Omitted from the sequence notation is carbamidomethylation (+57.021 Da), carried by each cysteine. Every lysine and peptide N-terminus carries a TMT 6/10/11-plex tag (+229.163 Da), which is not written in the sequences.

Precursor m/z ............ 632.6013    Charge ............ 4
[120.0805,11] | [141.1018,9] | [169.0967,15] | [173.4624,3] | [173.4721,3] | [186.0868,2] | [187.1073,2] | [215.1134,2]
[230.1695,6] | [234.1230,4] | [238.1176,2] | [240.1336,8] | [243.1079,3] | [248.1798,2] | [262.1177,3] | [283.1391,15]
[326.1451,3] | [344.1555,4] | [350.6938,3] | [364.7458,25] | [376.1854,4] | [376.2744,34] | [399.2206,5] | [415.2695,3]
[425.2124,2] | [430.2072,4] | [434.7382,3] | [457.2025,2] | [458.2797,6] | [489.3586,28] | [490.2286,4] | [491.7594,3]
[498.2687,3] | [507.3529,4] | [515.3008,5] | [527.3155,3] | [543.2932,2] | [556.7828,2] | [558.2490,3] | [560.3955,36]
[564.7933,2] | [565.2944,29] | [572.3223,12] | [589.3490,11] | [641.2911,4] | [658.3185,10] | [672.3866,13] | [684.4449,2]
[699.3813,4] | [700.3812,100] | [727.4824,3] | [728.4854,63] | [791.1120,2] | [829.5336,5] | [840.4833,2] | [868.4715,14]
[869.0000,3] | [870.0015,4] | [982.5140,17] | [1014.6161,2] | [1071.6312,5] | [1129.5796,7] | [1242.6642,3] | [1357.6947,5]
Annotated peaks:
b5: 700.3812
y5: 728.4854
y3: 560.3955
y1: 376.2744
y2: 489.3586
y5++: 364.7458
b8: 982.5140
int GQP: 283.1391
int PA: 169.0967
b7: 868.4715
a5: 672.3866
b4: 572.3223
immonium F: 120.0805
int PANFLD: 658.3185
int PA-CO: 141.1018
int PAA: 240.1336
b9: 1129.5796
cleaved tag: 230.1695
b2: 458.2797
y6: 829.5336
y10: 1071.6312
b3: 515.3008
b11: 1357.6947
int NF-CO: 234.1230
int NFLD: 490.2286
int FLD: 376.1854
int PANF: 430.2072
int GGQ: 243.1079
y10-H2O++: 527.3155
int NF: 262.1177
b10: 1242.6642
y6++: 415.2695
y9: 1014.6161
int GQ: 186.0868
int PANFL: 543.2932
Assignment: LN[+0.9840]GGQPANFLDVGGGATPAAIK
Chance of being right: 0.98
Calculated monoisotopic mass: 2526.3848 Da; Error: -3.4 ppm; Share of listed intensity explained: 80%; Cleavages seen: 16 of 21; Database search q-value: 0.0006; Organism: Chaetomium thermophilum; Order not shown by the fragments: L1-N2, P6-A7, G14-A16, P18-A19

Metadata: Sampled organism(s): Thermochaetoides thermophila. The proteins were cleaved with trypsin. Instrument: Q Exactive Plus (fragmentation by HCD).